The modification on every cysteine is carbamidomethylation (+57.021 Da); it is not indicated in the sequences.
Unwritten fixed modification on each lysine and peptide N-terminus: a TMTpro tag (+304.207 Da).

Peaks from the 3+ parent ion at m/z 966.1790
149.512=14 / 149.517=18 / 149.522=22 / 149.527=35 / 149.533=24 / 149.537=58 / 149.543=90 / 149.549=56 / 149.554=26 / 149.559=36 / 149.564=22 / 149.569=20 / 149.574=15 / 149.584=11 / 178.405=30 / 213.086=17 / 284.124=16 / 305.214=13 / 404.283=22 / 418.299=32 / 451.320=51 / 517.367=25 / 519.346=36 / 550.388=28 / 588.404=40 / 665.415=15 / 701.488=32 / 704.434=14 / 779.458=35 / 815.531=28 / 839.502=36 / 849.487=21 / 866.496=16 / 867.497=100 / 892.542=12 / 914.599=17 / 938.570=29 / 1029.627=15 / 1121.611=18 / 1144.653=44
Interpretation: VIAINVDDPDAANYNDINDVK, probability 99%
Modifications: only the fixed ones
Elemental formula: C114[13C]14H204N28[15N]4O43
Error: +1.4 ppm
Explained intensity: 35%
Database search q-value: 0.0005
Source protein: Inorganic pyrophosphatase (PPA1, Q15181)
Fragment annotation: internal-PDA = 284.124 | intact tag = 305.214 | b1+ = 404.283 | y1+ = 451.320 | b2+ = 517.367 | y2+ = 550.388 | b3+ = 588.404 | y3+ = 665.415 | b4+ = 701.488 | y4+ = 779.458 | b5+ = 815.531 | y5+ = 892.542 | b6+ = 914.599 | b7+ = 1029.627 | y7+ = 1121.611 | b8+ = 1144.653

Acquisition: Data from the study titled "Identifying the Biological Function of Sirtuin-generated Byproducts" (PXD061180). Biological source: Homo sapiens. The sample: strain: HCT116; material: cell lysate; extract: soluble fraction after 48-58 °C heat gradient; multiplexed treatments: water control, O-acetyl-ADP-ribose, ADP-ribose, nicotinamide, NAD, AMP (1 mM each). Digestion enzyme: trypsin. Spectra from Orbitrap Fusion Lumos, fragmentation method HCD.